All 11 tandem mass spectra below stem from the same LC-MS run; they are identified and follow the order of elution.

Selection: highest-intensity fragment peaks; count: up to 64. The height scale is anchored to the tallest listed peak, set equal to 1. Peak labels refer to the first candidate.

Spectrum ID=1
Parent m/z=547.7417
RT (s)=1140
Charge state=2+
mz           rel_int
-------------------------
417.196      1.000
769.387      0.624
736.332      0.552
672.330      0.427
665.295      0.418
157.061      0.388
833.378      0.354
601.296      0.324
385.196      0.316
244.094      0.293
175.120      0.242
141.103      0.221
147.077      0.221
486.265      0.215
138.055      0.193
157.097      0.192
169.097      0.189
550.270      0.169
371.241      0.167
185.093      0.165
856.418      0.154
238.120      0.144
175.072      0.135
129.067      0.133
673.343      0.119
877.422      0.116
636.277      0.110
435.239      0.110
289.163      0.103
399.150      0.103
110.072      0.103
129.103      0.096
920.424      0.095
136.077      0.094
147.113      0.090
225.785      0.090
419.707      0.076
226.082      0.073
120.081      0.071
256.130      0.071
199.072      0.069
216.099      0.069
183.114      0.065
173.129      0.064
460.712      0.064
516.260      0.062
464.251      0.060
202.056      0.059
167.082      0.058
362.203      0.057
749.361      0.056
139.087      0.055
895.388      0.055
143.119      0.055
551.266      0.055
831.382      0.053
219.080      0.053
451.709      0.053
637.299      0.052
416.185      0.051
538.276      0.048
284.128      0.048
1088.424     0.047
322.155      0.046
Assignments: 141.103 = internal-PA-CO, 147.077 = a2, 157.061 = b2-H2O, 157.097 = internal-SP-CO, 167.082 = internal-SP-H2O, 169.097 = internal-PA, 175.072 = b2, 175.120 = y1, 185.093 = internal-SP, 238.120 = internal-SPA-H2O, 244.094 = b3-H2O, 256.130 = internal-SPA, 322.155 = y2, 371.241 = y3-CH4SO, 385.196 = y7-CH4SO(2+), 399.150 = internal-PADD, 417.196 = y7(2+), 435.239 = y3, 451.709 = y8-H2O(2+), 460.712 = y8(2+), 550.270 = y4, 601.296 = y5-CH4SO, 665.295 = y5, 672.330 = y6-CH4SO, 736.332 = y6, 769.387 = y7-CH4SO, 833.378 = y7, 856.418 = y8-CH4SO, 920.424 = y8
Peptide call: SSSPADDIM[Oxidation]R (confidence 0.99)

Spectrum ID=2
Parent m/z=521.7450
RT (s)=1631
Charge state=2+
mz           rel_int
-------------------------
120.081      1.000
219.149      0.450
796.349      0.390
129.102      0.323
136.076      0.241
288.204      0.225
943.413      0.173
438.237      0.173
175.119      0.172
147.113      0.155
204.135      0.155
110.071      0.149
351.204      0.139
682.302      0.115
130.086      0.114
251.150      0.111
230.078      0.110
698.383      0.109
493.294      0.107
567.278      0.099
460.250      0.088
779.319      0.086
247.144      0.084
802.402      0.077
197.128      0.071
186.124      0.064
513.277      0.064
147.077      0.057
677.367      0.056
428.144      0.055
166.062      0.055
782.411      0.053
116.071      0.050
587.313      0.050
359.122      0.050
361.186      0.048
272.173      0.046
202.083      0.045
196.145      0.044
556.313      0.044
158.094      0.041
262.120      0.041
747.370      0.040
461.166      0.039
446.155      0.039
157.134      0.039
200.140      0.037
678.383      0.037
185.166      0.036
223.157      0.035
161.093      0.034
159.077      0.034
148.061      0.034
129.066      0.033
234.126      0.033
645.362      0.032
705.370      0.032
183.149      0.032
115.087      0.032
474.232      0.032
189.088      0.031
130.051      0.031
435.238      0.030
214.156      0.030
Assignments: 120.081 = immonium F, 129.102 = y1-H2O, 130.086 = y1-NH3, 147.113 = y1, 186.124 = y2-H2O, 202.083 = internal-ND-CO, 204.135 = y2, 219.149 = a2, 230.078 = internal-ND, 234.126 = internal-FN-CO, 247.144 = b2, 262.120 = internal-FN, 351.204 = y3, 359.122 = internal-NDE, 361.186 = b3, 438.237 = y4, 446.155 = internal-NDES, 567.278 = y5, 682.302 = y6, 779.319 = y7-NH3, 796.349 = y7, 943.413 = y8
Peptide call: VFNDESFGK (confidence 0.99)

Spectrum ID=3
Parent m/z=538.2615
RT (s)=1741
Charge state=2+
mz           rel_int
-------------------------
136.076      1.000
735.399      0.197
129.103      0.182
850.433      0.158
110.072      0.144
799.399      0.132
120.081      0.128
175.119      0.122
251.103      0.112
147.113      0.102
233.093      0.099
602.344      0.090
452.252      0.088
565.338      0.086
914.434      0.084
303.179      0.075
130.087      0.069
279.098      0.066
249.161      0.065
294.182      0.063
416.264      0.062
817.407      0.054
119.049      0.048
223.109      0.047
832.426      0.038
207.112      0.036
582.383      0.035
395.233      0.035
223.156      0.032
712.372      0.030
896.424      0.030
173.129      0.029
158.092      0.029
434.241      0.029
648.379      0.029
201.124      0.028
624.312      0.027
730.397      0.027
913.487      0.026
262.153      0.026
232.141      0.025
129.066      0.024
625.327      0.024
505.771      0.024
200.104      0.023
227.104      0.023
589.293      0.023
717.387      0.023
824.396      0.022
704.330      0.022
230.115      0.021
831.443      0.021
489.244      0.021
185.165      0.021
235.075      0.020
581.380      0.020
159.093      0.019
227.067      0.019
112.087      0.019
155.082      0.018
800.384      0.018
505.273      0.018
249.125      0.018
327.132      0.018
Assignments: 112.087 = immonium R-NH3, 158.092 = y1-NH3, 159.093 = immonium W, 175.119 = y1, 227.067 = b2-H2O, 232.141 = y2, 303.179 = y3, 416.264 = y4, 602.344 = y5, 730.397 = y6, 831.443 = y7
Peptide call: EDTQWIAGR (confidence 0.90)
Further peaks fit a co-eluting peptide: YDSM[Oxidation]LGTFK (2+), giving 147.113 = y1, 279.098 = b2, 294.182 = y2, 395.233 = y3, 452.252 = y4, 565.338 = y5, 712.372 = y6, 799.399 = y7, 914.434 = y8

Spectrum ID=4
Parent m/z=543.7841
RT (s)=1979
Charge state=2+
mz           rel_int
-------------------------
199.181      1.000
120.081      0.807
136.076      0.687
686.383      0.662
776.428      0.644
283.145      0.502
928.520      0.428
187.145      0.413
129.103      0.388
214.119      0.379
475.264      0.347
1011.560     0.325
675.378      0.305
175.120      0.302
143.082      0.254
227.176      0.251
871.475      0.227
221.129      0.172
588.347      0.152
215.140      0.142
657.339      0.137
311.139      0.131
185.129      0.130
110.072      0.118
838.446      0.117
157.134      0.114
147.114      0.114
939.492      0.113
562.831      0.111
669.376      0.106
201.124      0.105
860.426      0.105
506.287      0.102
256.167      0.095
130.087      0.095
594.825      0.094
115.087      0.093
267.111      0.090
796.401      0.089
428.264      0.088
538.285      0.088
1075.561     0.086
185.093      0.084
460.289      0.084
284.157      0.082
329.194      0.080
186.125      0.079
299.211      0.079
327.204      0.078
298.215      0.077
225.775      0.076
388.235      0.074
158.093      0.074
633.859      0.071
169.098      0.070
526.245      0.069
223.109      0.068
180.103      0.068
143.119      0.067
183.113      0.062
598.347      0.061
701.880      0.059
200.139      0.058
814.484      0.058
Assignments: 120.081 = immonium F, 136.076 = immonium Y, 158.093 = y1-NH3, 175.120 = y1, 214.119 = internal-GVG, 283.145 = a2, 311.139 = b2, 388.235 = y4, 475.264 = y5, 588.347 = y6, 675.378 = y7, 776.428 = y8, 939.492 = y9
Peptide call: FYTSISGVGR (confidence 0.99)

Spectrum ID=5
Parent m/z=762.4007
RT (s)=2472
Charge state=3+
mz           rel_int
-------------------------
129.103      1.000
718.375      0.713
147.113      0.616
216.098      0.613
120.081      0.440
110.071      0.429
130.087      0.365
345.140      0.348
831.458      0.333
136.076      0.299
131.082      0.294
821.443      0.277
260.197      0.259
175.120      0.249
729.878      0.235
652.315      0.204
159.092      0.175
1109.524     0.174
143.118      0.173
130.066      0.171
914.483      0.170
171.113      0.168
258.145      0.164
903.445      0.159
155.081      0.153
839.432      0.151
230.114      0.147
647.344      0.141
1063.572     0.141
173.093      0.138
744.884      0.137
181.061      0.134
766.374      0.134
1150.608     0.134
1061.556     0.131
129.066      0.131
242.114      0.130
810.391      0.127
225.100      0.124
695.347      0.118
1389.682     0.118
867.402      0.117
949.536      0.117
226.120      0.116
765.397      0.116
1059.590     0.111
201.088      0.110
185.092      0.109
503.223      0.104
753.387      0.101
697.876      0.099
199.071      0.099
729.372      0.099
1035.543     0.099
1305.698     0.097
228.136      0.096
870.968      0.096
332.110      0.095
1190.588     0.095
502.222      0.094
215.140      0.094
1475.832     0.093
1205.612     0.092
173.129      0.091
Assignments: 110.071 = immonium H, 120.081 = immonium F, 129.103 = y1-H2O, 130.087 = y1-NH3, 147.113 = y1, 199.071 = b2-NH3, 216.098 = b2, 260.197 = y2, 345.140 = b3, 810.391 = b15-NH3(2+), 821.443 = y7, 867.402 = b8, 870.968 = y15(2+), 914.483 = y16(2+), 949.536 = y8, 1035.543 = y18(2+), 1063.572 = y9, 1109.524 = b10, 1305.698 = y11
Peptide call: TNEISHQGIELNKGDLFEIK (confidence 0.99)

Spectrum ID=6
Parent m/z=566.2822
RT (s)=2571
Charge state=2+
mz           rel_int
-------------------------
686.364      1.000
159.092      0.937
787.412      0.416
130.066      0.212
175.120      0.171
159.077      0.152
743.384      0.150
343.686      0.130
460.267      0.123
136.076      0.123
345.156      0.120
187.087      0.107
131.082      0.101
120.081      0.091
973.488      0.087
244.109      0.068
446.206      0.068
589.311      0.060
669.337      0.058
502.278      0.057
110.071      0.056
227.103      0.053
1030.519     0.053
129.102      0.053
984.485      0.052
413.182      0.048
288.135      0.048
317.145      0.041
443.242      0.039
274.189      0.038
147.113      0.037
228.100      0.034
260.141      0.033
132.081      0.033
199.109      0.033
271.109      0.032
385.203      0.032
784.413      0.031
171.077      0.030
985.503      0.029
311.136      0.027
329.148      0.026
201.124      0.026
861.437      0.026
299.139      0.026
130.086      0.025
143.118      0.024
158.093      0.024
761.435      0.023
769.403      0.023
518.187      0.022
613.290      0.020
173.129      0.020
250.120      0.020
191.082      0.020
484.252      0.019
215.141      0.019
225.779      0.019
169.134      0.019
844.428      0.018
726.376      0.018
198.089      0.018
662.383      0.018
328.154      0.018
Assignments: 131.082 = a2, 158.093 = y1-NH3, 159.077 = b2, 159.092 = immonium W, 175.120 = y1, 199.109 = internal-TP, 227.103 = internal-PE, 244.109 = internal-GW, 260.141 = internal-WT-CO, 274.189 = y2, 288.135 = internal-WT, 328.154 = internal-TPE, 343.686 = y5(2+), 345.156 = b3, 385.203 = y6-H2O(2+), 413.182 = internal-PEW, 443.242 = y3-NH3, 446.206 = b4, 460.267 = y3, 589.311 = y4, 669.337 = y5-NH3, 686.364 = y5, 769.403 = y6-H2O, 787.412 = y6, 973.488 = y7, 1030.519 = y8
Peptide call: TGWTPEWVR (confidence 0.99)

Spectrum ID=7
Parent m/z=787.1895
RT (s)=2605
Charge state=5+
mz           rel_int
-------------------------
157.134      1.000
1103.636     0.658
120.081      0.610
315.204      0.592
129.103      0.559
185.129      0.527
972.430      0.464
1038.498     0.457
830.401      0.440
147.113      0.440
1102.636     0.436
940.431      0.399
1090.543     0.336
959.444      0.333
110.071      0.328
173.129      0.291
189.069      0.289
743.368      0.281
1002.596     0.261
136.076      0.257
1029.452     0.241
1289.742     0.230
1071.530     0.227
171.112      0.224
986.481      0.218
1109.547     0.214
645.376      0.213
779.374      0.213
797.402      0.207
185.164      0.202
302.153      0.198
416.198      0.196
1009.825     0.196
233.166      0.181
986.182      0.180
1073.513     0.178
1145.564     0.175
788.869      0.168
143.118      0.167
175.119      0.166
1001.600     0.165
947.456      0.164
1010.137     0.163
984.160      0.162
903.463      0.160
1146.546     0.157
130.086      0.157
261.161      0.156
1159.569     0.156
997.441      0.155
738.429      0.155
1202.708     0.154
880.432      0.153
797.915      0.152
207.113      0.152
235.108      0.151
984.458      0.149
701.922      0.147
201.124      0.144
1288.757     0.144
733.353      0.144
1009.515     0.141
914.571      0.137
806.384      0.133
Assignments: 110.071 = immonium H, 120.081 = immonium F, 129.103 = y1-H2O, 130.086 = y1-NH3, 136.076 = immonium Y, 147.113 = y1, 157.134 = a2, 185.129 = b2, 733.353 = y11(2+), 797.402 = y12(2+), 903.463 = y14(2+), 947.456 = y23(3+), 1038.498 = y26(3+), 1071.530 = y27(3+), 1090.543 = y17(2+)
Peptide call: ALTSSFLVSADMAHALHPNYPDKHEEYHRPELQK (confidence 0.90)

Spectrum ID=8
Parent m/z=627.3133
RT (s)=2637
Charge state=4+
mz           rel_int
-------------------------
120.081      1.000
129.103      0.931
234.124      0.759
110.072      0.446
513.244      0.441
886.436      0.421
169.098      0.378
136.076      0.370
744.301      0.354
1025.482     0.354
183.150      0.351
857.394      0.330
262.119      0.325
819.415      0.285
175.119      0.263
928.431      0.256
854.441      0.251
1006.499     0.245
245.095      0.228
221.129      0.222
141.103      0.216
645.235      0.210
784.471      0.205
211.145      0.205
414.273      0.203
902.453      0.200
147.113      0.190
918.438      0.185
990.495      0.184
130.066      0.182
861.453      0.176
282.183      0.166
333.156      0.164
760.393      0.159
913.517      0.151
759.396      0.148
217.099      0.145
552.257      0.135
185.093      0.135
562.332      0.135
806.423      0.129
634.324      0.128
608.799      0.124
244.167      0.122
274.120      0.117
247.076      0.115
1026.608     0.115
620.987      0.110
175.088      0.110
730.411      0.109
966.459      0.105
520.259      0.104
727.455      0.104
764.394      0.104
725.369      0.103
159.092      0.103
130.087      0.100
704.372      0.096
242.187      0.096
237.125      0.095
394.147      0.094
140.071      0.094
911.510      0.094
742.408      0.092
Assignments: 110.072 = immonium H, 120.081 = immonium F, 136.076 = immonium Y, 175.119 = y1, 234.124 = a2, 245.095 = b2-NH3, 262.119 = b2, 282.183 = internal-APL, 333.156 = b3, 520.259 = y9-CH4SO(2+), 552.257 = y9(2+), 608.799 = y10(2+), 725.369 = y18(3+), 819.415 = y7, 886.436 = y15-CH4SO(2+), 902.453 = y8-CH4SO, 918.438 = y15(2+)
Peptide call: NFAPLKPM[Oxidation]FLDLHM[Oxidation]GSHSYLR (confidence 0.90)

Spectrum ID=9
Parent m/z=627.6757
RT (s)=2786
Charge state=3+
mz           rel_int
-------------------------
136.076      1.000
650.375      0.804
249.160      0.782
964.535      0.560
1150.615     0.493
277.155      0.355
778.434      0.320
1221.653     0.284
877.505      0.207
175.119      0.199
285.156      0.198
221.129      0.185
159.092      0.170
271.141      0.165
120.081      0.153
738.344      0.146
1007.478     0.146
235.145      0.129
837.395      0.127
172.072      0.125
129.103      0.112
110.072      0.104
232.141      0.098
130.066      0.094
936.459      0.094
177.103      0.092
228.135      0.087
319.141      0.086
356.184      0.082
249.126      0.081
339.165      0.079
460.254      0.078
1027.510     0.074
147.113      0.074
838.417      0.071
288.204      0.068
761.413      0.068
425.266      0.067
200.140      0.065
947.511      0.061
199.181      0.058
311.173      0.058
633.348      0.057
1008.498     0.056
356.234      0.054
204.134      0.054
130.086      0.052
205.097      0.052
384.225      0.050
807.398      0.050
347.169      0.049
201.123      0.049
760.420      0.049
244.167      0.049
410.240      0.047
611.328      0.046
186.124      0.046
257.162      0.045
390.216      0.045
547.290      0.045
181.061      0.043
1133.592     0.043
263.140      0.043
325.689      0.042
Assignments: 110.072 = immonium H, 136.076 = immonium Y, 159.092 = immonium W, 172.072 = internal-GN, 175.119 = y1, 200.140 = internal-NL-CO, 228.135 = internal-NL, 235.145 = internal-YV-CO, 249.160 = a2, 263.140 = internal-YV, 271.141 = internal-VGN, 277.155 = b2, 285.156 = internal-GNL, 288.204 = y2, 325.689 = y5(2+), 384.225 = internal-VGNL, 425.266 = y3, 547.290 = b5, 611.328 = y10(2+), 633.348 = y5-NH3, 650.375 = y5, 761.413 = y6-NH3, 778.434 = y6, 877.505 = y7, 947.511 = y8-NH3, 964.535 = y8, 1133.592 = y9-NH3, 1150.615 = y9, 1221.653 = y10
Peptide call: IYVGNLAWSVQPQHLR (confidence 0.99)

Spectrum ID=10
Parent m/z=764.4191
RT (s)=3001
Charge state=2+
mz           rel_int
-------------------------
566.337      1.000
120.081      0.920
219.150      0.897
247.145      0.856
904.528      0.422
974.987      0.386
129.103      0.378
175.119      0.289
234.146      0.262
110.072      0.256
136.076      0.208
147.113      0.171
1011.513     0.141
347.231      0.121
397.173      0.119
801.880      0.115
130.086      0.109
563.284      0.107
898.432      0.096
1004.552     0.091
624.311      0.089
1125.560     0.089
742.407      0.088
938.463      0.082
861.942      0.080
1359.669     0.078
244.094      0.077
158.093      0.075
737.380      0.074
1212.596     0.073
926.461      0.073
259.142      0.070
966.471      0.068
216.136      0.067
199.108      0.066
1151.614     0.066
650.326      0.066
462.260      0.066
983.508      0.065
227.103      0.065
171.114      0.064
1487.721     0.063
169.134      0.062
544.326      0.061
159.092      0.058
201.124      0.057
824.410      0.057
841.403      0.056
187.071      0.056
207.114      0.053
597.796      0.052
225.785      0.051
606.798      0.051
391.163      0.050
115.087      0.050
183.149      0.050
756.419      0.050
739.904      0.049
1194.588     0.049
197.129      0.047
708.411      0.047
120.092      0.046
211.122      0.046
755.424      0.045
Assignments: 120.081 = immonium F, 158.093 = y1-NH3, 175.119 = y1, 259.142 = y2-NH3, 397.173 = b4, 566.337 = y10(2+), 624.311 = b6, 708.411 = y6, 904.528 = y8, 1004.552 = b10, 1151.614 = b11
Peptide call: [Gln->pyro-Glu]-QVADARPVLAFTTR (confidence 0.90)
Further peaks fit a co-eluting peptide: VFVPEEDRLTGINSFQDISK (3+), giving 147.113 = y1, 234.146 = y2, 247.145 = b2, 347.231 = y3, 462.260 = y4, 737.380 = y6, 938.463 = y8

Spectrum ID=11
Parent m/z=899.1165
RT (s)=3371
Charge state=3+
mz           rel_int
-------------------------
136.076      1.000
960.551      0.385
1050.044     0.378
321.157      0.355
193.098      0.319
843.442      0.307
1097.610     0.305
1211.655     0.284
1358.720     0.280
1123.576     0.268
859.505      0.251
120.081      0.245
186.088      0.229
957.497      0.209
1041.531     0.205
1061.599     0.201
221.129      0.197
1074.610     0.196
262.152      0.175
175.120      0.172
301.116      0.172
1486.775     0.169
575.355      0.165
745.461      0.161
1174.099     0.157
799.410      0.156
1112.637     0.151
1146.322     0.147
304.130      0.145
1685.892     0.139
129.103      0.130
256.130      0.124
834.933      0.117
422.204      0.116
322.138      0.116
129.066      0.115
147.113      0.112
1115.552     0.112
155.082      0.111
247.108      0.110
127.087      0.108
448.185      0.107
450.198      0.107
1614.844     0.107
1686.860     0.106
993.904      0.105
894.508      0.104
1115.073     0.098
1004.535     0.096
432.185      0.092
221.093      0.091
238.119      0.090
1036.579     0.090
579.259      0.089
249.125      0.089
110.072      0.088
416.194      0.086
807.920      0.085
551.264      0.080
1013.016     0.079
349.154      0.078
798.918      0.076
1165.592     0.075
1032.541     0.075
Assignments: 110.072 = immonium H, 120.081 = immonium F, 129.066 = b2, 136.076 = immonium Y, 175.120 = y1, 186.088 = b3, 193.098 = internal-GY-CO, 221.093 = internal-GY, 221.129 = internal-TF-CO, 249.125 = internal-TF, 262.152 = y2, 301.116 = internal-GQD, 304.130 = internal-GYT-H2O, 321.157 = a4, 322.138 = internal-GYT, 349.154 = b4, 422.204 = a5, 432.185 = b5-H2O, 448.185 = internal-FGQD, 450.198 = b5, 575.355 = y5, 579.259 = b6-H2O, 745.461 = y7, 798.918 = y14-H2O(2+), 799.410 = y14-NH3(2+), 807.920 = y14(2+), 834.933 = y15-NH3(2+), 843.442 = y15(2+), 859.505 = y8, 957.497 = y17(2+), 960.551 = y9, 1013.016 = y18-NH3(2+), 1041.531 = y19-NH3(2+), 1050.044 = y19(2+), 1097.610 = y10, 1115.073 = y20-NH3(2+), 1123.576 = y20(2+), 1165.592 = y21-NH3(2+), 1174.099 = y21(2+), 1211.655 = y11, 1358.720 = y12, 1486.775 = y13, 1614.844 = y14, 1685.892 = y15
Peptide call: GAGYTFGQDIAQQFNHTNGLSLISR (confidence 0.99)

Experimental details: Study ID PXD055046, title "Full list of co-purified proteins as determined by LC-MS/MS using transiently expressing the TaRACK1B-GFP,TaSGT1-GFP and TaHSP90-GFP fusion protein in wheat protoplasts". Organism of origin: Triticum aestivum. Protoplasts harvested 16 h after transfection, lysed, immunoprecipitated on beads, glycine elution; SDS lysis, overnight trypsin digestion, C18 desalting; nanoLC (Easy nLC) Q Exactive LC-MS/MS, data-dependent acquisition. The sample: material: protoplasts; genotype: transient expression of TaSGT1-GFP; treatment: bait TaSGT1-GFP; time: 16 h after transfection; extract: immunoprecipitation eluate. Cleavage enzyme: trypsin. Fragmented using HCD.